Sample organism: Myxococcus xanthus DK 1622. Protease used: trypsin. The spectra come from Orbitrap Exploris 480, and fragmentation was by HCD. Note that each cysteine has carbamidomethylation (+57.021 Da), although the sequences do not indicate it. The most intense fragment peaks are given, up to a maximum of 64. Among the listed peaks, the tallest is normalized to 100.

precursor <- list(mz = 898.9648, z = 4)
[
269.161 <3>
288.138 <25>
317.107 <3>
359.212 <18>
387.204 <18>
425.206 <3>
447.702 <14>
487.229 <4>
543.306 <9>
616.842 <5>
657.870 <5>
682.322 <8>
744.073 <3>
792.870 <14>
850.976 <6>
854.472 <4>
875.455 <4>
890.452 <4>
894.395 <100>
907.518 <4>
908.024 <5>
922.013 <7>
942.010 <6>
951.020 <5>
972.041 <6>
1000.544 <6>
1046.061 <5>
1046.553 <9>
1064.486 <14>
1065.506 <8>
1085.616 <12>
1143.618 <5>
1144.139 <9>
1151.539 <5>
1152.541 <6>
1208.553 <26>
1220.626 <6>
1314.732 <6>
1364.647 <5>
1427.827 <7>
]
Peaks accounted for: 682.322 -> y5; 894.395 -> y7 +PD; 447.702 -> y7^2+; 1151.539 -> y10 +SGI; 1208.553 -> y11 +G; 1364.647 -> y13 +GV; 288.138 -> b3 +VGM; 387.204 -> b4 +V; 850.976 -> b19^2+; 907.518 -> b20^2+ +I; 972.041 -> b21^2+ +E; 1143.618 -> b25^2+; 359.212 -> a4; 908.024 -> b20^2+ M+1; 1152.541 -> y10 M+1
Best candidate: VGMVPAGAAALIAAGHTVLIETNAGVGSGIPDSEYQR
Confidence: strong, 90%
Modified residues: none | Theoretical neutral mass: 3591.8355 Da | Precursor error: -1.5 ppm | Explained intensity: 61% | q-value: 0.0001 | From protein: Alanine dehydrogenase (ald, Q1D4V2) | Protein positions: 16-52 | Species: Myxococcus xanthus | Precursor neutral mass: 3591.830 Da